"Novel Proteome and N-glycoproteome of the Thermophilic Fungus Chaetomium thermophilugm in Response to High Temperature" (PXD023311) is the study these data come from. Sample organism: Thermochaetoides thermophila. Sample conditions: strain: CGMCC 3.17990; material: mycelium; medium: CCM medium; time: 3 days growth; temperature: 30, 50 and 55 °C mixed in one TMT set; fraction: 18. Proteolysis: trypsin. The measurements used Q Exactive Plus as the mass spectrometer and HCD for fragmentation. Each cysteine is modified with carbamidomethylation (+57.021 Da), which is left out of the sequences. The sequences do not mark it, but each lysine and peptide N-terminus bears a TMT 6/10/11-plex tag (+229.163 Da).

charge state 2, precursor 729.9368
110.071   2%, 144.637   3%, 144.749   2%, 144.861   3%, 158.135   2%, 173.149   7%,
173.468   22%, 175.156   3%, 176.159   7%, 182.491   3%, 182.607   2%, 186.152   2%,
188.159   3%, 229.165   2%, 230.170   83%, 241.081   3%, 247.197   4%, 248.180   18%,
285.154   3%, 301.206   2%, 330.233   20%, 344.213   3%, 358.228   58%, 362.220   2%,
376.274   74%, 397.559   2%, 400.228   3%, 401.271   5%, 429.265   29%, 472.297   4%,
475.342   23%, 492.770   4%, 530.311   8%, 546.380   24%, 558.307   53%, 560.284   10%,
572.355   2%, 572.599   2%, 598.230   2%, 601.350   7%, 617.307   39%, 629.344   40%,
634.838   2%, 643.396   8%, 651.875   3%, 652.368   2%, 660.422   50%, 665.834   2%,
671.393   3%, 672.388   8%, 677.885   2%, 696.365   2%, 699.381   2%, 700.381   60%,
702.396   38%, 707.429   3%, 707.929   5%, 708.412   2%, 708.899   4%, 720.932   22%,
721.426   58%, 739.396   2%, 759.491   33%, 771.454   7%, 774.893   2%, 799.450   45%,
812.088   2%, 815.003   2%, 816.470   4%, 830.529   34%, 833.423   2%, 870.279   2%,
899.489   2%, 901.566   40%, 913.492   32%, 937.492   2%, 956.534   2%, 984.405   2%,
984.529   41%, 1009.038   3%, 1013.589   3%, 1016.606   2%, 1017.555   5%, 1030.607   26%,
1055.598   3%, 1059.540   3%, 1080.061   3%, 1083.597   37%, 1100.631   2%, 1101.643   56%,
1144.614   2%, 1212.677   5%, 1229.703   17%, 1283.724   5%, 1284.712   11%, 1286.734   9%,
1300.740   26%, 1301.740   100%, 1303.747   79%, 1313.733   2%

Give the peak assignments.
| m/z | ion |
|---|---|
| 230.170 | tag ion |
| 285.154 | int. AVN |
| 330.233 | a1 |
| 358.228 | b1 |
| 376.274 | y1 |
| 401.271 | a2 |
| 429.265 | b2 |
| 475.342 | y2 |
| 530.311 | a3 |
| 546.380 | y3 |
| 558.307 | b3 |
| 601.350 | a4 |
| 629.344 | b4 |
| 643.396 | y4-NH3 |
| 660.422 | y4 |
| 672.388 | a5 |
| 700.381 | b5 |
| 720.932 | precursor-H2O^2+ |
| 721.426 | precursor-NH3^2+ |
| 759.491 | y5 |
| 771.454 | a6 |
| 799.450 | b6 |
| 830.529 | y6 |
| 901.566 | y7 |
| 913.492 | b7 |
| 956.534 | a8 |
| 984.529 | b8 |
| 1013.589 | y8-NH3 |
| 1030.607 | y8 |
| 1055.598 | a9 |
| 1083.597 | b9 |
| 1101.643 | y9 |

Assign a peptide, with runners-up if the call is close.
1) QAEAAVNAVK | 99%

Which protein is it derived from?
Maintenance of telomere capping protein 1 (CTHT_0074470, G0SI47, Chaetomium thermophilum), residues 148 to 157.